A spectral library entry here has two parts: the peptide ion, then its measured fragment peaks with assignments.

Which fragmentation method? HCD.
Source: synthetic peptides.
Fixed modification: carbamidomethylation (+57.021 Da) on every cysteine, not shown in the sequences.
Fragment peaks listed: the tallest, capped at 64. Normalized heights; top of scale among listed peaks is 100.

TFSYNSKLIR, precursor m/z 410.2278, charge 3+
<pre>
980.555 [1] [y8]
893.523 [3] [y7]
730.458 [23] [y6]
713.433 [5] [y6-NH3]
693.360 [1]
616.415 [14] [y5]
584.312 [4]
564.315 [20] [y9^2]
555.310 [6] [y9-H2O^2]
544.347 [3]
529.383 [7] [y4]
495.773 [4]
490.780 [100] [y8^2]
482.271 [7] [y8-NH3^2]
481.776 [5] [y8-H2O^2]
473.263 [1]
452.749 [2]
452.178 [1] [SYNS internal]
447.264 [19] [y7^2]
438.753 [3] [y7-NH3^2]
431.262 [1]
404.225 [4] [p-H2O^3]
401.288 [13] [y3]
389.877 [3]
383.874 [2]
376.546 [1] [y9^3]
365.733 [15] [y6^2]
365.146 [2] [SYN internal]
357.220 [3] [y6-NH3^2]
308.711 [2] [y5^2]
288.203 [5] [y2]
278.114 [2] [YN internal]
277.155 [2]
251.103 [8] [SY internal]
249.160 [3]
249.123 [7] [b2]
235.108 [2] [FS internal]
223.108 [35] [SY-CO internal]
221.129 [84] [a2]
216.135 [1] [SK internal]
207.113 [3] [FS-CO internal]
203.118 [3]
202.082 [1] [NS internal]
178.086 [1]
177.102 [4]
176.107 [4]
175.119 [8] [y1]
158.096 [1]
147.113 [1]
136.076 [8] [imm Y]
129.103 [5]
120.081 [17] [imm F]
</pre>
Match confidence: 99%